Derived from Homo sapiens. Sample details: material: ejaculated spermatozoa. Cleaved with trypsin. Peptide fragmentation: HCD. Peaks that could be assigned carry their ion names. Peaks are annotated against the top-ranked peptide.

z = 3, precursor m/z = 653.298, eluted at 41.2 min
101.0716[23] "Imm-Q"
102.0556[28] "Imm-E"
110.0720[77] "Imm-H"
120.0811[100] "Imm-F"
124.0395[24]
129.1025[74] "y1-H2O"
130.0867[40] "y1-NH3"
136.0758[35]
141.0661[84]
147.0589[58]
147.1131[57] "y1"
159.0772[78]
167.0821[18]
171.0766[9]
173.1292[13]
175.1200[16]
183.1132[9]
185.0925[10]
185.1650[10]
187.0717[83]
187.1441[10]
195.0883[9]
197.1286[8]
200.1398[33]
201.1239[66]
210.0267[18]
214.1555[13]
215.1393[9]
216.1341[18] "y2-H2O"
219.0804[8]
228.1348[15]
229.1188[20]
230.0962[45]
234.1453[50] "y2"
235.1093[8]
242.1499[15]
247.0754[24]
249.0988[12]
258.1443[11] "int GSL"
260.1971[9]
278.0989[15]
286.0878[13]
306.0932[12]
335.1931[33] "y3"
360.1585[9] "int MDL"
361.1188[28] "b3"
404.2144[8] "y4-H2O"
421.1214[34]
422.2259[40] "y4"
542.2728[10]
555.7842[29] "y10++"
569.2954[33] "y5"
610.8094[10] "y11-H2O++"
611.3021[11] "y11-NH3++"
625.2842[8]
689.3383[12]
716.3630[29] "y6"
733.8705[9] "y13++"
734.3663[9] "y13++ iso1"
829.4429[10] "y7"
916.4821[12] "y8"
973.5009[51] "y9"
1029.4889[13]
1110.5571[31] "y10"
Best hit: (carb)-GEMMDLQHGSLFFSTSK
Reliability: very high
Not ruled out: none
Modified residues: carbamylation on the N-terminus
Elemental formula: C84H128N22O28S2
Intensity explained: 48%
Backbone bonds with an ion: 12 of 16
Observed mass: 1956.872 Da